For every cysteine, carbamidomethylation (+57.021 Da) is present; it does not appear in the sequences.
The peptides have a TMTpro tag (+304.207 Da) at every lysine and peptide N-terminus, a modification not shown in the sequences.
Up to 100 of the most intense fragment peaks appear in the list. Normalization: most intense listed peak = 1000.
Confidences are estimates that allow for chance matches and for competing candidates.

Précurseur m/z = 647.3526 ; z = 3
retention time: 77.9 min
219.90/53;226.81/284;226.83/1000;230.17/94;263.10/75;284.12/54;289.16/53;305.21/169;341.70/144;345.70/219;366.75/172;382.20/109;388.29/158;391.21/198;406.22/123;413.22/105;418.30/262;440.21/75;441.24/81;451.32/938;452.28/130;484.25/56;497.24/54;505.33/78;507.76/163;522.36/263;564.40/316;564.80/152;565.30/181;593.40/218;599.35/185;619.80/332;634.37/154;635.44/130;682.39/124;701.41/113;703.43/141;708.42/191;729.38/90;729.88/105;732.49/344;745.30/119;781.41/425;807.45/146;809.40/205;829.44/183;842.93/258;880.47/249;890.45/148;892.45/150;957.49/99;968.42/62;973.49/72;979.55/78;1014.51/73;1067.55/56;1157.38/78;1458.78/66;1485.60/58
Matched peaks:
m/z 451.32: y1 +K
m/z 522.36: y2 +A
m/z 593.40: y3 +A
m/z 708.42: y4 +D
m/z 452.28: b1 +F
m/z 599.35: b2 +F
m/z 829.44: b4 +TE
m/z 957.49: b5 +Q
m/z 1014.51: b6 +G
m/z 505.33: y2-NH3
m/z 682.39: b3-H2O
m/z 1067.55: b7-H2O
m/z 305.21: whole tag
ID: FFTEQGAFDAAK
Chance of being right: 99%
Modified residues: only the fixed ones
Calculated mass: 1939.0337 Da
Backbone bonds with an ion: 9 of 11
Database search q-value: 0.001
Order not shown by the fragments: T3-E4, A7-F8
Probably mixed in: ISEM[Oxidation]VVLDPALK [z=3] - y2 564.40, b3 634.37, y3 635.44, y4 732.49, b4 781.41, b5 880.47

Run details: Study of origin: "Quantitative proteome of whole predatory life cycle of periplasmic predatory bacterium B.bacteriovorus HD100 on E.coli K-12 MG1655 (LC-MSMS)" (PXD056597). Species: Bdellovibrio bacteriovorus HD100. The proteins underwent trypsin digestion. Measurements were performed with Orbitrap Fusion Lumos as the instrument.